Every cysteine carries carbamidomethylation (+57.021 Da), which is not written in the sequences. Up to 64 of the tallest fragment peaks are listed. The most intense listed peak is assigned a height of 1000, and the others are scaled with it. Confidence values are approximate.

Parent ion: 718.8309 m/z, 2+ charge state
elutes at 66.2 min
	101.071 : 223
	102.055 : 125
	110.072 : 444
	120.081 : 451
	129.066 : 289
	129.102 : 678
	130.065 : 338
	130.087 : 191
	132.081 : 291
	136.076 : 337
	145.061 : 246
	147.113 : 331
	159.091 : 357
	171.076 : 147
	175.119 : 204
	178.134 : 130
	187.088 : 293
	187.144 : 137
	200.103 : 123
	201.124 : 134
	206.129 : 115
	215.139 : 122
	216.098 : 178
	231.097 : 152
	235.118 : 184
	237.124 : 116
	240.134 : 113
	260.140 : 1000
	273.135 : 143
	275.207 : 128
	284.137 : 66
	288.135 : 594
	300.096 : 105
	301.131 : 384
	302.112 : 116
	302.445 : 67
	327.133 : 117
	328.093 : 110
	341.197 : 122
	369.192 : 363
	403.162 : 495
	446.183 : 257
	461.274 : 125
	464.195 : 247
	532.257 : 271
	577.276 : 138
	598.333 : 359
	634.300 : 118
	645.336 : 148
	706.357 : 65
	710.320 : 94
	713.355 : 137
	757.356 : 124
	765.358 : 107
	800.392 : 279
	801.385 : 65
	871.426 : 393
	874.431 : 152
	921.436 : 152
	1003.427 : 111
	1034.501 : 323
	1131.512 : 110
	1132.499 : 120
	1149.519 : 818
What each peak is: 147.113 (y1+), 275.207 (y2+), 461.274 (y4+), 598.333 (y5+), 713.355 (y6+), 800.392 (y7+), 871.426 (y8+), 1034.501 (y9+), 1149.519 (y10+), 288.135 (b2+), 403.162 (b3+), 129.102 (y1-H2O+), 130.087 (y1-NH3+), 1131.512 (y10-H2O+), 1132.499 (y10-NH3+), 260.140 (a2+), 710.320 (precursor-NH3++), 302.112 (WD internal), 102.055 (imm(E)), 110.072 (imm(H)), 136.076 (imm(Y)), 159.091 (imm(W))
Peptide call: TWDYASDHGEKK
Probability: 90%
PTMs: none
Chemical formula: C63H89N17O22
Calculated mass: 1435.6368 Da
Intensity explained: 50%
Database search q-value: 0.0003
Protein match: Ceruloplasmin (CP, P00450)
Observed mass: 1435.647 Da
Termini: one end was not made by the enzyme

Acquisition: The specimen is from Homo sapiens. Sample details: material: depleted plasma; treatment: adalimumab; clinical group: axial spondyloarthritis, non-responder. The protease here was trypsin. Spectrometer: Q Exactive HF.